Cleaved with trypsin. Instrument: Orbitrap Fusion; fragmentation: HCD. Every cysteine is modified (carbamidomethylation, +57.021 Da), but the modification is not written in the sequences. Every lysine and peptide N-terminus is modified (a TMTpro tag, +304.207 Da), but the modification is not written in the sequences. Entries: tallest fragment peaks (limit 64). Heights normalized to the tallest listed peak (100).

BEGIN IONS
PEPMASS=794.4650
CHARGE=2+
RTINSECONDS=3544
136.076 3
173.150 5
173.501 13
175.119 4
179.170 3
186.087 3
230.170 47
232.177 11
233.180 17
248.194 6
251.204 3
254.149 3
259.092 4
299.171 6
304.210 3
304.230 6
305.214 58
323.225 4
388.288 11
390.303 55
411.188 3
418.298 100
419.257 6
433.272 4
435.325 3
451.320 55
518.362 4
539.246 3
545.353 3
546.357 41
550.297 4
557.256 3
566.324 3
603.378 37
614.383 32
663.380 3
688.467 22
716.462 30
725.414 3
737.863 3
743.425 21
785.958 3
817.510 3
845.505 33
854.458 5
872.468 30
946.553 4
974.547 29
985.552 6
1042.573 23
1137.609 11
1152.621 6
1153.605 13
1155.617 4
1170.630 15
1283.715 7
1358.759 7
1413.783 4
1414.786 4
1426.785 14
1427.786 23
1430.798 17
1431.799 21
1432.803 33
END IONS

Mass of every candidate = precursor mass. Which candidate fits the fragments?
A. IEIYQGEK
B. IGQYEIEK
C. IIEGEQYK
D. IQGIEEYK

D.

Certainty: near certain, 99%
Assigned peaks:
451.320: y1 +K
614.383: y2 +Y
743.425: y3 +E
872.468: y4 +E
985.552: y5 +I
1042.573: y6 +G
1170.630: y7 +Q
418.298: b1 +I
546.357: b2 +Q
603.378: b3 +G
716.462: b4 +I
845.505: b5 +E
974.547: b6 +E
1137.609: b7 +Y
725.414: y3-H2O
854.458: y4-H2O
1152.621: y7-H2O
1153.605: y7-NH3
390.303: a1
518.362: a2
688.467: a4
817.510: a5
946.553: a6
785.958: precursor-NH3++
186.087: QG internal
259.092: EE internal
299.171: QGI internal
136.076: imm(Y)
305.214: intact tag